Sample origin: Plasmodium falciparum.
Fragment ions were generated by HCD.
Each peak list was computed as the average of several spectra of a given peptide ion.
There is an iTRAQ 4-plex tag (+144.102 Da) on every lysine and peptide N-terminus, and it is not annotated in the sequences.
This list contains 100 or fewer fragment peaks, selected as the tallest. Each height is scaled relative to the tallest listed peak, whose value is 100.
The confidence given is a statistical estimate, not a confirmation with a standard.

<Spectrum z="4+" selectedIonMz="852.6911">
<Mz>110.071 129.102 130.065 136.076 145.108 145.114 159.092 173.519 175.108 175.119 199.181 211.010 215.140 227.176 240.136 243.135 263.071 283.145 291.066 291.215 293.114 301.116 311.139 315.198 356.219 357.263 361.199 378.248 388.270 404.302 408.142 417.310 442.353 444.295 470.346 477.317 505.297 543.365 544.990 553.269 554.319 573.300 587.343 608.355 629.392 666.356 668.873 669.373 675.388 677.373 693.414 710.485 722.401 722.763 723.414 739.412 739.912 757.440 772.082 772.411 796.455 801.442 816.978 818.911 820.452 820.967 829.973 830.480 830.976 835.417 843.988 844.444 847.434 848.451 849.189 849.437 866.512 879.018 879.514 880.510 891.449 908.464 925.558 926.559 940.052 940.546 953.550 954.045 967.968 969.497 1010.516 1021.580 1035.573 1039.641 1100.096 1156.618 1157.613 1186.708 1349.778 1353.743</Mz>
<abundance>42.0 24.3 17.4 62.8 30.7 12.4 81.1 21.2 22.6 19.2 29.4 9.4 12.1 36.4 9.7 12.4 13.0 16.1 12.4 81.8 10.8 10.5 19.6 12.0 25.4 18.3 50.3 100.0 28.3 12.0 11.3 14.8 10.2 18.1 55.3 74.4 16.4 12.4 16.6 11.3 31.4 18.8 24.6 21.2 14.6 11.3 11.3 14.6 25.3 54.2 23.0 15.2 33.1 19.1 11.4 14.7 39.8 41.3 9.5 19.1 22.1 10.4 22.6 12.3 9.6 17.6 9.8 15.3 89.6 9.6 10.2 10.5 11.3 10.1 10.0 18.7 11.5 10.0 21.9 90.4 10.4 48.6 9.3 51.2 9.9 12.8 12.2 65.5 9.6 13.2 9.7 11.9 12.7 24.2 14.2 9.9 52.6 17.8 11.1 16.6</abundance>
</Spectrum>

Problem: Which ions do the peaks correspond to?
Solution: 291.22 y1 +K | 378.25 y2 +S | 477.32 y3 +V | 608.36 y4 +M | 722.40 y5 +N | 908.46 y7 +GE | 417.31 b1 +K | 629.39 b3 +PD | 315.20 b3^2 | 757.44 b4 +Q | 693.41 b9^2 | 505.30 b10^3 +Q | 830.98 b11^2 +F | 554.32 b11^3 | 880.51 b12^2 +V | 587.34 b12^3 | 954.05 b13^2 +F | 1035.57 b14^2 +Y | 1100.10 b15^2 +E | 1157.61 b16^2 +D | 772.08 b16^3 | 891.45 y7-NH3 | 283.15 internal-FY-CO | 293.11 internal-YE | 301.12 internal-GDQ | 311.14 internal-FY | 408.14 internal-YED | 136.08 immonium Y | 159.09 immonium W | 145.11 whole tag | 723.41 y5 iso1 | 772.41 b16^3 iso1

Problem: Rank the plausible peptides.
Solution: KPDQAIKGDQFVFYEDWGENMVSK
Assignment confidence: near certain, 99%
Alternative assignments: none in contention

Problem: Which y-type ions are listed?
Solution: y1, y2, y3, y4, y5 and y7.

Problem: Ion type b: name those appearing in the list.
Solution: b1, b3, b4, b9, b10, b11, b12, b13, b14, b15 and b16.